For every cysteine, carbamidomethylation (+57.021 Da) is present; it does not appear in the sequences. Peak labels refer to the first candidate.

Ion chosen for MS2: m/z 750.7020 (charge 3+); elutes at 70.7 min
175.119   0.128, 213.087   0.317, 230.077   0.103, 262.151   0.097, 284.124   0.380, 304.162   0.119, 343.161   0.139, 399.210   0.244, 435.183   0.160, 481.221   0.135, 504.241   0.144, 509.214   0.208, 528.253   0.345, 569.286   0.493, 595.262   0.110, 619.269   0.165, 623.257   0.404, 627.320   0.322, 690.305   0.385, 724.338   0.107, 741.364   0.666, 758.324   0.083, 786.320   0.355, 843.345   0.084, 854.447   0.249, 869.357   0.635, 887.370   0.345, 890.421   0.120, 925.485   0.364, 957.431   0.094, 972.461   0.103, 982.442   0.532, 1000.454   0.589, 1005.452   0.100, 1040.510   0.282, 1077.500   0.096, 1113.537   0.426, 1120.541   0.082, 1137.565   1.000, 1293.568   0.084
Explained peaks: 175.119 [y(1)] | 213.087 [int(PD)] | 262.151 [y(2)] | 284.124 [int(PDA)] | 343.161 [int(NVE)] | 399.210 [y(3)] | 435.183 [b(7)-H2O 2+] | 481.221 [a(4)] | 509.214 [b(4)] | 528.253 [y(4)] | 569.286 [y(10) 2+] | 595.262 [a(5)] | 623.257 [b(5)] | 627.320 [y(5)] | 724.338 [y(6)-NH3] | 741.364 [y(6)] | 758.324 [a(6)] | 786.320 [b(6)] | 854.447 [y(7)] | 869.357 [b(7)-H2O] | 887.370 [b(7)] | 925.485 [y(8)] | 972.461 [a(8)] | 982.442 [b(8)-H2O] | 1000.454 [b(8)] | 1040.510 [y(9)] | 1113.537 [b(9)] | 1120.541 [y(10)-NH3] | 1137.565 [y(10)]
Shortlist: {"(pyro)-QPYHNYTLLPDALNVEHSR": 0.99}
Mods: cyclisation to pyroglutamate on the N-terminus; Monoisotopic mass: 2249.0865 Da; Error: -1.0 ppm; Intensity explained: 86%; Bonds covered: 15 of 18; Source protein: Nebulin (Neb, A0A571BF58); Position in protein: 1646-1664; Taxon: Mus musculus; Precursor neutral mass: 2249.084 Da

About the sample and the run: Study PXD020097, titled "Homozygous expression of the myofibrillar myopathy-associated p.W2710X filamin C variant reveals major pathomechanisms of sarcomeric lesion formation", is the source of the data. Sample source (organism): Mus musculus. The sample: material: soleus muscle fiber sarcoplasm, laser-microdissected; extract: tryptic digest. Proteolysis was carried out with trypsin. The instrument used was Q Exactive.